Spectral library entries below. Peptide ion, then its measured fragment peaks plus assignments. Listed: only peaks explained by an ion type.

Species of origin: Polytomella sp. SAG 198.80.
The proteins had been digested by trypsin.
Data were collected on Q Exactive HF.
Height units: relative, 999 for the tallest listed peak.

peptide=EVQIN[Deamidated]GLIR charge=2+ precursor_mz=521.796
101.071[27] [immonium Q]
102.055[13] [a1]
175.118[76] [y1]
201.123[167] [a2]
211.107[50] [b2-H2O]
214.154[19] [internal QI-CO]
228.133[37] [internal VQ]
229.117[37] [b2]
242.148[12] [internal QI]
271.176[39] [y2-NH3]
286.138[50] [internal IN[Deamidated]G]
288.202[44] [y2]
339.164[194] [b3-H2O]
357.176[31] [b3]
401.285[25] [y3]
414.195[16] [internal QIN[Deamidated]G]
441.282[14] [y4-NH3]
458.307[665] [y4]
573.333[999] [y5]
686.416[850] [y6]
797.449[408] [y7-NH3]
814.476[872] [y7]
Certainty: 0.99

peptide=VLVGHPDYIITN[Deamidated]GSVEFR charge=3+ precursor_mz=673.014
120.081[40] [immonium F]
136.075[32] [immonium Y]
185.164[28] [a2]
199.180[29] [internal II-CO]
227.175[31] [internal II]
322.186[71] [y2]
451.228[41] [y3]
478.311[72] [a5]
506.306[122] [b5]
550.296[40] [y4]
637.329[91] [y5]
694.350[413] [y6]
718.387[97] [b7]
747.366[40] [y13-H2O^2+]
791.361[152] [y7-H2O]
809.376[668] [y7]
853.451[236] [a8]
881.448[679] [b8]
892.411[121] [y8-H2O]
910.422[999] [y8]
966.538[171] [a9]
994.532[776] [b9]
1023.500[90] [y9]
1107.615[113] [b10]
1511.734[147] [y13]
Certainty: 0.99